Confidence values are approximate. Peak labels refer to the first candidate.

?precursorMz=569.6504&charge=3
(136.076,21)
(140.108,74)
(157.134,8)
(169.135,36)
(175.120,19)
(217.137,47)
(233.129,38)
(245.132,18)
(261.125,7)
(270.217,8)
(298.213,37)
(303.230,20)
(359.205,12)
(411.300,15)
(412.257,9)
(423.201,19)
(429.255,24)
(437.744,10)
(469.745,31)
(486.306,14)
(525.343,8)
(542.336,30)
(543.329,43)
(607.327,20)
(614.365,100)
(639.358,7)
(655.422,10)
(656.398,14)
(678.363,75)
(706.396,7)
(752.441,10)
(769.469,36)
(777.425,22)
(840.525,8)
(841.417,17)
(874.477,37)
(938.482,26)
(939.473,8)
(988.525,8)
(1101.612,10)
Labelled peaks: 175.12 -> y1 +R | 423.20 -> y3 +TM[+15.9949] | 607.33 -> y4 +K[+56.0262] | 678.36 -> y5 +A | 841.42 -> y6 +Y | 938.48 -> y7 +P | 469.75 -> y7++ | 245.13 -> b2 +IM | 542.34 -> b4 +LK[+56.0262] | 655.42 -> b5 +L | 769.47 -> b6 +N | 359.21 -> y3-CH4SO | 543.33 -> y4-CH4SO | 614.37 -> y5-CH4SO | 777.43 -> y6-CH4SO | 874.48 -> y7-CH4SO | 437.74 -> y7-CH4SO++ | 988.53 -> y8-CH4SO | 1101.61 -> y9-CH4SO | 752.44 -> b6-NH3 | 217.14 -> a2 | 411.30 -> internal-LK[+56.0262]L | 412.26 -> internal-K[+56.0262]LN | 429.26 -> internal-MLK[+56.0262] | 525.34 -> internal-LK[+56.0262]LN | 136.08 -> imm(Y)
Interpretation: IMLK[+56.0262]LNPYAK[+56.0262]TM[+15.9949]R
Match confidence: 80%
Precursor neutral mass: 1705.929 Da

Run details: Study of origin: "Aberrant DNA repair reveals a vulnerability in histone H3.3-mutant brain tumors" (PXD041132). The sample was prepared from Homo sapiens. Protease used: trypsin. MS/MS on Q Exactive HF, fragmentation by HCD.